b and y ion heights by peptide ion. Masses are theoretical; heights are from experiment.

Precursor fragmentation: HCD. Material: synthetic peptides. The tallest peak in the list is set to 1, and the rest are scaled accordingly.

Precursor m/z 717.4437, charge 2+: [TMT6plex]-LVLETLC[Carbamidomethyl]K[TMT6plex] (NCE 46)
[343.254, 1.00] [b1]
[376.276, 0.22] [y1]
[442.323, 0.60] [b2]
[536.306, 0.25] [y2]
[555.407, 0.23] [b3]
[649.390, 0.09] [y3]
[684.449, 0.26] [b4]
[750.438, 0.09] [y4]
[785.497, 0.10] [b5]
[879.481, 0.05] [y5]
[898.581, 0.01] [b6]
[992.565, 0.03] [y6]

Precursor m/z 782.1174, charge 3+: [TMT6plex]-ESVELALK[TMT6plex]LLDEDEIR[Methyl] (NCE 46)
[189.135, 1.00] [y1]
[302.219, 0.65] [y2]
[359.213, 0.46] [b1]
[431.261, 0.47] [y3]
[446.245, 0.47] [b2]
[545.313, 0.22] [b3]
[664.913, 0.11] [b8²⁺]
[674.356, 0.67] [b4]
[721.455, 0.04] [b9²⁺]
[787.440, 0.28] [b5]
[790.358, 0.05] [y6]
[835.998, 0.04] [y12²⁺]
[858.477, 0.26] [b6]
[903.442, 0.08] [y7]
[971.561, 0.11] [b7]
[1016.526, 0.06] [y8]

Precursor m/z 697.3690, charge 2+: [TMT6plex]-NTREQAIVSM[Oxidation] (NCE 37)
[166.053, 0.23] [y1]
[253.085, 0.29] [y2]
[344.213, 0.06] [b1]
[352.154, 0.04] [y3]
[429.735, 0.16] [b5²⁺]
[445.261, 0.04] [b2]
[465.254, 0.51] [b6²⁺]
[521.796, 1.00] [b7²⁺]
[571.330, 0.64] [b8²⁺]
[601.362, 0.27] [b3]
[614.846, 0.33] [b9²⁺]
[730.405, 0.06] [b4]
[858.463, 0.07] [b5]
[929.500, 0.27] [b6]
[1042.584, 0.31] [b7]
[1141.653, 0.12] [b8]
[1228.685, 0.03] [b9]

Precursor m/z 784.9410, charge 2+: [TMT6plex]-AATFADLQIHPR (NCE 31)
[175.119, 0.40] [y1]
[272.172, 0.33] [y2]
[301.207, 0.35] [b1]
[372.244, 0.28] [b2]
[409.231, 0.15] [y3]
[473.292, 0.18] [b3]
[522.315, 0.04] [y4]
[620.361, 0.11] [b4]
[649.359, 0.15] [b10²⁺]
[691.398, 0.09] [b5]
[697.885, 0.04] [b11²⁺]
[763.457, 1.00] [y6]
[806.425, 0.75] [b6]
[878.484, 0.09] [y7]
[919.509, 0.06] [b7]
[949.521, 0.14] [y8]
[1047.567, 0.17] [b8]
[1096.590, 0.15] [y9]
[1160.651, 0.14] [b9]
[1197.637, 0.15] [y10]
[1268.675, 0.16] [y11]
[1297.710, 0.05] [b10]

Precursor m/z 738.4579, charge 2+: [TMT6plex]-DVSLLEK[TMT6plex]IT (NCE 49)
[345.197, 1.00] [b1]
[444.266, 0.33] [b2]
[531.298, 0.61] [b3]
[590.407, 0.05] [y3]
[622.387, 0.01] [b7²⁺]
[644.382, 0.28] [b4]
[719.450, 0.02] [y4]
[757.466, 0.13] [b5]
[832.534, 0.01] [y5]
[886.508, 0.07] [b6]

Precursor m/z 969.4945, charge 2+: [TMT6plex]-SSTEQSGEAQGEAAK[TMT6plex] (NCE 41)
[317.202, 0.68] [b1]
[376.276, 1.00] [y1]
[404.234, 0.44] [b2]
[447.313, 0.70] [y2]
[505.282, 0.42] [b3]
[518.350, 0.64] [y3]
[634.325, 0.91] [b4]
[704.414, 0.58] [y5]
[762.383, 0.64] [b5]
[832.473, 0.17] [y6]
[849.415, 0.33] [b6]
[903.510, 0.34] [y7]
[1035.479, 0.65] [b8]
[1089.574, 0.15] [y9]
[1106.516, 0.32] [b9]
[1176.606, 0.17] [y10]
[1234.575, 0.18] [b10]

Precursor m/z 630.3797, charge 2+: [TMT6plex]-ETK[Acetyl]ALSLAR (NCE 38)
[175.119, 1.00] [y1]
[246.156, 0.08] [y2]
[351.205, 0.08] [b4²⁺]
[359.213, 0.36] [b1]
[407.747, 0.03] [b5²⁺]
[446.272, 0.09] [y4]
[451.263, 0.07] [b6²⁺]
[460.260, 0.11] [b2]
[543.324, 0.03] [b8²⁺]
[559.356, 0.08] [y5]
[630.366, 0.33] [b3]
[701.403, 0.44] [b4]
[800.499, 0.08] [y7]
[814.487, 0.15] [b5]
[901.519, 0.30] [b6]
[1014.603, 0.04] [b7]
[1085.640, 0.09] [b8]

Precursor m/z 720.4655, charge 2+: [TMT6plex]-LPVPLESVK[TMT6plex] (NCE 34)
[343.254, 1.00] [b1]
[376.276, 0.19] [y1]
[440.307, 0.08] [b2]
[451.281, 0.14] [y6²⁺]
[475.344, 0.05] [y2]
[539.375, 0.29] [b3]
[549.342, 0.03] [y8²⁺]
[562.376, 0.16] [y3]
[691.419, 0.10] [y4]
[749.512, 0.02] [b5]
[804.503, 0.03] [y5]
[878.555, 0.03] [b6]
[901.556, 0.42] [y6]
[965.587, 0.02] [b7]
[1000.624, 0.03] [y7]
[1064.655, 0.01] [b8]
[1097.677, 0.50] [y8]

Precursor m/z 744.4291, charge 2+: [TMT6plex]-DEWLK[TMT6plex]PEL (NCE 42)
[345.197, 0.66] [b1]
[358.197, 0.14] [y3]
[474.240, 1.00] [b2]
[565.834, 0.34] [b5²⁺]
[660.319, 0.87] [b3]
[678.882, 0.06] [b7²⁺]
[715.455, 0.22] [y4]
[773.403, 0.55] [b4]
[828.539, 0.05] [y5]
[1143.661, 0.02] [y7]

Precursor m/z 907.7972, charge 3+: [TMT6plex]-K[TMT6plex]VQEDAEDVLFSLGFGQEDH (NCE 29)
[156.077, 0.26] [y1]
[271.104, 0.17] [y2]
[294.218, 0.01] [b1²⁺]
[343.752, 0.02] [b2²⁺]
[400.146, 0.10] [y3]
[407.781, 0.05] [b3²⁺]
[472.302, 0.07] [b4²⁺]
[528.205, 0.03] [y4]
[529.816, 0.42] [b5²⁺]
[565.335, 0.09] [b6²⁺]
[568.754, 0.01] [y10²⁺]
[585.226, 0.20] [y5]
[587.428, 0.01] [b1]
[629.856, 0.17] [b7²⁺]
[686.497, 0.01] [b2]
[687.369, 1.00] [b8²⁺]
[732.295, 0.10] [y6]
[736.904, 0.93] [b9²⁺]
[789.316, 0.35] [y7]
[793.445, 0.79] [b10²⁺]
[866.980, 0.30] [b11²⁺]
[910.496, 0.20] [b12²⁺]
[967.038, 0.04] [b13²⁺]
[989.432, 0.18] [y9]
[995.549, 0.12] [b14²⁺]
[1058.625, 0.02] [b5]
[1069.083, 0.03] [b15²⁺]
[1097.593, 0.02] [b16²⁺]
[1136.501, 0.15] [y10]
[1161.623, 0.02] [b17²⁺]
[1226.144, 0.02] [b18²⁺]
[1249.585, 0.07] [y11]
[1258.704, 0.01] [b7]
[1283.657, 0.05] [b19²⁺]
[1348.653, 0.03] [y12]
[1373.731, 0.02] [b8]
[1463.680, 0.01] [y13]
[1472.800, 0.02] [b9]

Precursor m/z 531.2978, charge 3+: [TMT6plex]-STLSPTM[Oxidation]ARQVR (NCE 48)
[175.119, 0.73] [y1]
[274.187, 0.11] [y2]
[279.677, 0.04] [y4²⁺]
[315.196, 0.16] [y5²⁺]
[317.202, 0.27] [b1]
[402.246, 0.22] [y3]
[418.250, 1.00] [b2]
[439.237, 0.03] [y7²⁺]
[531.334, 0.73] [b3]
[618.366, 0.73] [b4]
[629.384, 0.03] [y5]
[816.466, 0.05] [b6]

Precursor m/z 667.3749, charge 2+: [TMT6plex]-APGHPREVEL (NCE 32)
[261.145, 0.01] [y2]
[301.207, 1.00] [b1]
[398.260, 0.01] [b2]
[423.251, 0.11] [b6²⁺]
[455.282, 0.04] [b3]
[487.772, 0.11] [b7²⁺]
[517.275, 0.11] [y9²⁺]
[537.306, 0.11] [b8²⁺]
[592.340, 0.26] [b4]
[601.828, 0.39] [b9²⁺]
[645.357, 0.02] [y5]
[742.409, 0.15] [y6]
[879.468, 0.02] [y7]
[936.490, 0.02] [y8]
[1033.542, 0.74] [y9]

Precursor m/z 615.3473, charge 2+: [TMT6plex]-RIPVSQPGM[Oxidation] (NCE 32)
[166.053, 0.28] [y1]
[223.075, 0.18] [y2]
[320.127, 0.87] [y3]
[386.271, 0.13] [b1]
[391.758, 0.05] [b5²⁺]
[455.787, 0.44] [b6²⁺]
[499.355, 0.12] [b2]
[504.314, 0.11] [b7²⁺]
[532.824, 0.27] [b8²⁺]
[695.477, 0.12] [b4]
[782.509, 0.18] [b5]
[910.567, 1.00] [b6]
[1064.641, 0.07] [b8]

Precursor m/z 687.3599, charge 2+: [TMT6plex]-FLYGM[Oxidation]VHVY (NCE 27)
[281.150, 0.03] [y2]
[377.239, 0.02] [b1]
[418.208, 0.11] [y3]
[490.323, 0.03] [b2]
[517.277, 0.02] [y4]
[547.289, 1.00] [b7²⁺]
[596.823, 0.60] [b8²⁺]
[653.386, 0.03] [b3]
[710.407, 0.04] [b4]
[721.334, 0.01] [y6]
[857.443, 0.12] [b5]
[884.397, 0.02] [y7]
[956.511, 0.27] [b6]
[997.481, 0.02] [y8]
[1093.570, 0.04] [b7]